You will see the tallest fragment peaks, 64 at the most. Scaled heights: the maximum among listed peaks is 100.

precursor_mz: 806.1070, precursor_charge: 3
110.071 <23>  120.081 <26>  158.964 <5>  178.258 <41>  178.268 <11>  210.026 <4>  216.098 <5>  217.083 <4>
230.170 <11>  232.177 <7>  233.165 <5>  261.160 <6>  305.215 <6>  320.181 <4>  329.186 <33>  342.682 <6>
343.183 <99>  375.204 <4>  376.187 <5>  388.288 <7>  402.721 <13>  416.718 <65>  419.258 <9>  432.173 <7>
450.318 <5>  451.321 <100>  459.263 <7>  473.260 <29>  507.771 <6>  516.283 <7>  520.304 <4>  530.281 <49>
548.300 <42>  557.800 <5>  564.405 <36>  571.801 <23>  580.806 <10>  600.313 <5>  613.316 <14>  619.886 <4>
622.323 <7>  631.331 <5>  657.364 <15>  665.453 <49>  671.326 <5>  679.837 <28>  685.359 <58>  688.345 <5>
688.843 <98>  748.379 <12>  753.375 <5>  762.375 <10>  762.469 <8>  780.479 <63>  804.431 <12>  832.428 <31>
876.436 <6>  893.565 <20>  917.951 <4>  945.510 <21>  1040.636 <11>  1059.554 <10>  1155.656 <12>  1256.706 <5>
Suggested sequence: (+304.21)-NEHFLNTTDFLDTIK(+304.21) - 0.99
Monoisotopic mass: 2415.2931 Da; Bond coverage: 14 of 14; From protein: Isocitrate dehydrogenase [NADP], mitochondrial (Idh2, P54071); Organism: Mus musculus; Neutral mass: 2415.299 Da; Residues the ladder does not order: none
Ion assignments: 110.071 (H immonium), 120.081 (F immonium), 216.098 (internal NT), 217.083 (internal TD), 233.165 (internal FL-CO), 261.160 (internal FL), 305.215 (cleaved tag), 343.183 (b3++), 375.204 (internal FLN), 376.187 (internal DFL), 416.718 (b4++), 419.258 (b1), 432.173 (internal NTTD), 451.321 (y1), 473.260 (b5++), 520.304 (a2), 530.281 (b6++), 548.300 (b2), 564.405 (y2), 571.801 (b7-H2O++), 580.806 (b7++), 622.323 (b8-H2O++), 631.331 (b8++), 657.364 (a3), 665.453 (y3), 679.837 (b9-H2O++), 685.359 (b3), 688.843 (b9++), 753.375 (b10-H2O++), 762.375 (b10++), 762.469 (y4-H2O), 780.479 (y4), 804.431 (a4), 832.428 (b4), 876.436 (b12++), 893.565 (y5), 917.951 (b13-H2O++), 945.510 (b5), 1040.636 (y6), 1059.554 (b6), 1155.656 (y7), 1256.706 (y8)

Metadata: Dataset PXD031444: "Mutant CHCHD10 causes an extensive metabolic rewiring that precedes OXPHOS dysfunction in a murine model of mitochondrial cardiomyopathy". The material is from Mus musculus. Sample details: material: heart. Digestion enzyme: trypsin. Fragmentation by HCD; spectra measured on Orbitrap Fusion Lumos.